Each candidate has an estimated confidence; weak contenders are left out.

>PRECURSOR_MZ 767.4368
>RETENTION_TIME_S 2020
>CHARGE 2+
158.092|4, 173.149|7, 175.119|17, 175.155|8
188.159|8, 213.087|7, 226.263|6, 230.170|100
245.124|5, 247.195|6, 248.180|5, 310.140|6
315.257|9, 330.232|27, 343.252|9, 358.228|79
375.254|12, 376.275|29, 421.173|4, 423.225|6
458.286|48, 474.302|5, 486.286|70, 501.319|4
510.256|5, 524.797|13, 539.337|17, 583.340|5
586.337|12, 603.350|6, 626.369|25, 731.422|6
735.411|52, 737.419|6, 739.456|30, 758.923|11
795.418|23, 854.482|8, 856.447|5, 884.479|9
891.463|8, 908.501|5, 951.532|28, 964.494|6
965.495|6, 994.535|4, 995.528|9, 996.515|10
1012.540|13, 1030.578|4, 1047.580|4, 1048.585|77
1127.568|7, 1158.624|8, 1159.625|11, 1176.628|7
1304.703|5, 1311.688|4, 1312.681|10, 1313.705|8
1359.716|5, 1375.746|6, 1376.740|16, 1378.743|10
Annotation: 376.275 y1; 539.337 y2; 626.369 y3; 739.456 y4; 854.482 y5; 951.532 y6; 1048.585 y7; 524.797 y7++; 358.228 b1; 486.286 b2; 583.340 b3; 795.418 b5; 908.501 b6; 995.528 b7; 1030.578 y7-H2O; 1158.624 y8-H2O; 1159.625 y8-NH3; 330.232 a1; 758.923 precursor-NH3++; 213.087 int PD; 310.140 int PPD; 423.225 int PPDI; 510.256 int PPDIS; 230.170 whole tag
What it could be: {"(+229.16)-QQPPDISYK(+229.16)": "very strong, 99%"}
Chemical formula: C64[13C]8H114N14[15N]2O20; Calculated mass: 1532.8604 Da; Error: -0.9 ppm; Share of listed intensity explained: 61%; Protein match: TBC1 domain family member 4 (TBC1D4, O60343); Residues: 945-953; Species: Homo sapiens; Measured neutral mass: 1532.859 Da; Stretches of unproven order: none

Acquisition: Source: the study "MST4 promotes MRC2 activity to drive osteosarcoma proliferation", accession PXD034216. The sample was obtained from Homo sapiens. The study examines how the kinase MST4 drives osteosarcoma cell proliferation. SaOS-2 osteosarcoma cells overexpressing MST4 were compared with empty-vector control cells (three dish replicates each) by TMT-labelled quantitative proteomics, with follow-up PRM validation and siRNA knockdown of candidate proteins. Experimental condition: strain: SaOS-2; material: osteosarcoma cells; tmt mix: MST4 overexpression and empty vector control, three replicates each. Enzyme: trypsin. Precursors were fragmented using HCD; instrument: Orbitrap Fusion.